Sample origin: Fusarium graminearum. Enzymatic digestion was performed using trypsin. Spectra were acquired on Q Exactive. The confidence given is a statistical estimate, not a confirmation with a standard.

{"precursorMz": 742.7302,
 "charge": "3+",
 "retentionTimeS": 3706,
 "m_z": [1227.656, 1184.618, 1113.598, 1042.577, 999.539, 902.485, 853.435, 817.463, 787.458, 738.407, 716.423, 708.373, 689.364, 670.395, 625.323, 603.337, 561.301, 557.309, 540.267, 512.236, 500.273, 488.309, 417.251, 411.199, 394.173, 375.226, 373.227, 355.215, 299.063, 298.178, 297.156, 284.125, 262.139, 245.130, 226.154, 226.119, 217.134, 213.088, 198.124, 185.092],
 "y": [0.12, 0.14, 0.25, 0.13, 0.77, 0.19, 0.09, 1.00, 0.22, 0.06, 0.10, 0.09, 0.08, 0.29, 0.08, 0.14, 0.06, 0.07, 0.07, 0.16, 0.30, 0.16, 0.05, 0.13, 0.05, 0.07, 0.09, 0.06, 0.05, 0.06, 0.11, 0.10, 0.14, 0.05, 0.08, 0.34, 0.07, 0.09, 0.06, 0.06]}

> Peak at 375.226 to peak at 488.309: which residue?
Gap: 113.083 | Match: leucine or isoleucine (L/I) | Residue mass: 113.084

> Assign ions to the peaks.
- y2, 262.139
- y3, 375.226
- y4, 488.309
- y5, 603.337
- y6, 716.423
- y7, 787.458
- y8, 902.485
- y9, 999.539
- y9++, 500.273
- y11, 1184.618
- b2, 226.154
- b3, 373.227
- b5, 557.309
- b6, 670.395
- b7, 817.463
- b9, 1042.577
- b11, 1227.656
- b3-H2O, 355.215
- precursor++, 1113.598
- PS internal, 185.092
- PQ-CO internal, 198.124
- PD internal, 213.088
- PF-CO internal, 217.134
- PQ internal, 226.119
- PF internal, 245.130
- PDA internal, 284.125
- PQA internal, 297.156
- PSL internal, 298.178
- PQAN internal, 411.199
- PDALD internal, 512.236
- PDALDL internal, 625.323
- PFPSLF internal, 689.364

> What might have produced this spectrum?
KPFPSLFPQANPDALDLLDK
Confidence in the match: high

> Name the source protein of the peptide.
mitogen-activated protein kinase (MDCFG202_LOCUS434190, A0A9N8RJX1, Gibberella zeae), residues 286 to 305; number of other genes with the same peptide: 1.

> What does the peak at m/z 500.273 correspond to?
At m/z 500.273: y9++, corresponding to the last 9 residues (PDALDLLDK), charge 2+.

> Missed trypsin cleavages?
No missed cleavages.

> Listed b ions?
b2, b3, b5, b6, b7, b9 and b11.